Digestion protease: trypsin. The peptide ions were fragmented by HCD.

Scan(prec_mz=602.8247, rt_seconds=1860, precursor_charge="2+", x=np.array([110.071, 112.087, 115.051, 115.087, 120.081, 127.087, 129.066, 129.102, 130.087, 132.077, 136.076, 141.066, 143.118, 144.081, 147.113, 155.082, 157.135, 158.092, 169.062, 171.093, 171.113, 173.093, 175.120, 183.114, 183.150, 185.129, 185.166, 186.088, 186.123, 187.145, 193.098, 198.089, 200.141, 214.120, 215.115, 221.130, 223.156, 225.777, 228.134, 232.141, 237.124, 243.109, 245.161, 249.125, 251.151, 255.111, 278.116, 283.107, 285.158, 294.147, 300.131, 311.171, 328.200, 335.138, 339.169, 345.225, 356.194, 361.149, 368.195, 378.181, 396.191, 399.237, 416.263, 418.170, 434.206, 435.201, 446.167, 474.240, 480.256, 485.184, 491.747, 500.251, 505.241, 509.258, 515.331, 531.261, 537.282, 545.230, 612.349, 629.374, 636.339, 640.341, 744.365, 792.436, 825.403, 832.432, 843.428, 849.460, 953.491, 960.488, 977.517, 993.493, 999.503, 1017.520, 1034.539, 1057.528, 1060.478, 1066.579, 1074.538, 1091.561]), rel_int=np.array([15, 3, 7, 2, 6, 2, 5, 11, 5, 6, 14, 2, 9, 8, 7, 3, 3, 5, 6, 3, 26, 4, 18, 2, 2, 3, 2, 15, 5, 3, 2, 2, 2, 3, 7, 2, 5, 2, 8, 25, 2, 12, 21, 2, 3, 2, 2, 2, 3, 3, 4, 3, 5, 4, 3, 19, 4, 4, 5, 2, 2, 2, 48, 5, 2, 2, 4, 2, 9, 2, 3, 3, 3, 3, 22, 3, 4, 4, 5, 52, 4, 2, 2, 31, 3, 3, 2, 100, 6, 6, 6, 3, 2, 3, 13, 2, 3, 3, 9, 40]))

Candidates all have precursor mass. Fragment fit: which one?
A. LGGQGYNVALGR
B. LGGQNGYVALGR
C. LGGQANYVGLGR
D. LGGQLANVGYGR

A.

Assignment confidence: secure
Peak identities: 112.087 = R-NH3 immonium, 115.051 = internal GG, 136.076 = Y immonium, 143.118 = a2+, 157.135 = internal AL-CO, 158.092 = y1-NH3+, 171.113 = b2+, 175.120 = y1+, 185.129 = internal AL, 186.088 = internal GQ, 186.123 = internal NV-CO, 200.141 = a3+, 214.120 = internal NV, 215.115 = y2-NH3+, 228.134 = b3+, 232.141 = y2+, 243.109 = internal GGQ, 278.116 = internal YN, 285.158 = internal NVA, 300.131 = internal GGQG, 328.200 = y3-NH3+, 335.138 = internal GYN, 339.169 = b4-NH3+, 345.225 = y3+, 356.194 = b4+, 396.191 = b5-NH3+, 399.237 = y4-NH3+, 416.263 = y4+, 434.206 = internal GYNV, 509.258 = y10-NH3++, 515.331 = y5+, 612.349 = y6-NH3+, 629.374 = y6+, 792.436 = y7+, 832.432 = y8-NH3+, 849.460 = y8+, 960.488 = y9-NH3+, 977.517 = y9+, 1017.520 = y10-NH3+, 1034.539 = y10+, 1074.538 = y11-NH3+, 1091.561 = y11+